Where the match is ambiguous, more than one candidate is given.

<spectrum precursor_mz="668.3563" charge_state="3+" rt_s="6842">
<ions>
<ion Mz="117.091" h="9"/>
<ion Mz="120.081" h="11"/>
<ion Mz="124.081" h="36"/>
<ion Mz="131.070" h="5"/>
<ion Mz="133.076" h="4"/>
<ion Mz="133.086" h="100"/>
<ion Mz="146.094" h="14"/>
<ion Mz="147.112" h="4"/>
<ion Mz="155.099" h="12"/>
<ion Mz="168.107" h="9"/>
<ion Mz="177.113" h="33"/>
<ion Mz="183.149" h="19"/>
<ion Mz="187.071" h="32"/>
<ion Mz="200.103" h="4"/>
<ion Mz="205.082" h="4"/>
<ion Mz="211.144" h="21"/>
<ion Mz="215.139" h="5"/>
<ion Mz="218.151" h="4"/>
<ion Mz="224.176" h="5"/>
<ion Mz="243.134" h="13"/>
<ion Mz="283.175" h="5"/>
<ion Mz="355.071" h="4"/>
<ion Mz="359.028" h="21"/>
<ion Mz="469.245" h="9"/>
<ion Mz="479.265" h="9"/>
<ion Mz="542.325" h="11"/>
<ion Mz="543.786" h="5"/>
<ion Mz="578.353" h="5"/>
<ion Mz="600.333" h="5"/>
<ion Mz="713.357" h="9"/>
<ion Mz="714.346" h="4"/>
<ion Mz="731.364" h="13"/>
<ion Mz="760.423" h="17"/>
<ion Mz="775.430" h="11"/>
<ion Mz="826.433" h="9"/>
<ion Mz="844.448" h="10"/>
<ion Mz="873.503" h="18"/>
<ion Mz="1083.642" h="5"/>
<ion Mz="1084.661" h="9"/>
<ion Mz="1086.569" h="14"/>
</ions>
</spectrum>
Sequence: QASITTELIEIISGASALEG, probability 0.90
Mass error: +0.0 ppm; Intensity explained: 18%; Cleavages seen: 5 of 19; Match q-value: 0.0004; Protein's organism: Solanum lycopersicum; Order taken from the database: Q1-A2, S3-E7, I9-E10, I11-L18, E19-G20
Fragment ions: y2 at 205.082, b2 at 200.103, b7 at 731.364, b8 at 844.448, b10 at 1086.569, y2-H2O at 187.071, b7-H2O at 713.357, b8-H2O at 826.433

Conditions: Species of origin: Solanum lycopersicum. Sample details: strain: Micro-Tom; material: stamens from 10 mm floral buds. Cleaved with trypsin. The instrument used was Q Exactive.